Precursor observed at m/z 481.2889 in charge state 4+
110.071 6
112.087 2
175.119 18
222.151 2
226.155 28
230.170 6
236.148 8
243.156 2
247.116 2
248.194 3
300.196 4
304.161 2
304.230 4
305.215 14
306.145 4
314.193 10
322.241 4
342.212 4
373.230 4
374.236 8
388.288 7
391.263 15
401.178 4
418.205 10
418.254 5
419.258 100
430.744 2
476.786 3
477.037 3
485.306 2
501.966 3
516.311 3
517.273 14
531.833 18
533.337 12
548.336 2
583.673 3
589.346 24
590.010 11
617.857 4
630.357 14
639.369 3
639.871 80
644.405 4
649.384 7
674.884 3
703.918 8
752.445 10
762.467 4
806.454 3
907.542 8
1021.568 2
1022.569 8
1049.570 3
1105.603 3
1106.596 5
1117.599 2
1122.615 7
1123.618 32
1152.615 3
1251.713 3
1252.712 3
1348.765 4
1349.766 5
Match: NPK[TMTpro]TDK[TMTpro]LVNER [0.99]
Mods: a TMTpro tag on K3 and a TMTpro tag on K6
Formula: C71[13C]14H146N20[15N]4O25
Calculated mass: 1921.1242 Da
Error: +1.2 ppm
Explained intensity: 39%
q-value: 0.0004
Source protein: Sodium/potassium-transporting ATPase subunit alpha-1 (Atp1a1, Q8VDN2)
Position in protein: 838-848
Order not fixed by the main ion series: N1-K3
Annotation:
110.071 6 ?
112.087 2 imm R-NH3
175.119 18 y1
222.151 2 ?
226.155 28 ?
230.170 6 ?
236.148 8 ?
243.156 2 ?
247.116 2 ?
248.194 3 ?
300.196 4 ?
304.161 2 y2
304.230 4 ?
305.215 14 tag ion
306.145 4 ?
314.193 10 b3-NH3 2+
322.241 4 ?
342.212 4 ?
373.230 4 b4 2+
374.236 8 ?
388.288 7 ?
391.263 15 ?
401.178 4 y3-NH3
418.205 10 y3
418.254 5 ?
419.258 100 ?
430.744 2 b5 2+
476.786 3 p-H2O 4+
477.037 3 p-NH3 4+
485.306 2 ?
501.966 3 ?
516.311 3 ?
517.273 14 y4
531.833 18 y6 2+
533.337 12 ?
548.336 2 ?
583.673 3 ?
589.346 24 y7 2+
590.010 11 ?
617.857 4 ?
630.357 14 y5
639.369 3 ?
639.871 80 y8 2+
644.405 4 b3
649.384 7 int. K[TMTpro]TD
674.884 3 ?
703.918 8 ?
752.445 10 ?
762.467 4 int. TDK[TMTpro]L
806.454 3 ?
907.542 8 ?
1021.568 2 ?
1022.569 8 ?
1049.570 3 ?
1105.603 3 ?
1106.596 5 ?
1117.599 2 ?
1122.615 7 ?
1123.618 32 ?
1152.615 3 ?
1251.713 3 ?
1252.712 3 ?
1348.765 4 ?
1349.766 5 ?

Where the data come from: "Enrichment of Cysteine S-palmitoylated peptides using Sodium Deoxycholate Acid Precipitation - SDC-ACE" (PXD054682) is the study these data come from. Species listed for the study: Acyrthosiphon pisum and Mus musculus. The sample: material: tissue membrane protein fraction (pooled TMT mix of six tissues); tmt channels: kidney, heart, brain, liver, brown adipose tissue, white adipose tissue (2 replicates each), tissue mixture; extract: SDC-ACE enriched de-palmitoylated peptides; method: TMTpro labelling, high pH RP fractionation, Orbitrap Exploris 480, HCD; fraction: high pH fraction 05. The enzyme used for digestion was trypsin. The fragments were produced by HCD.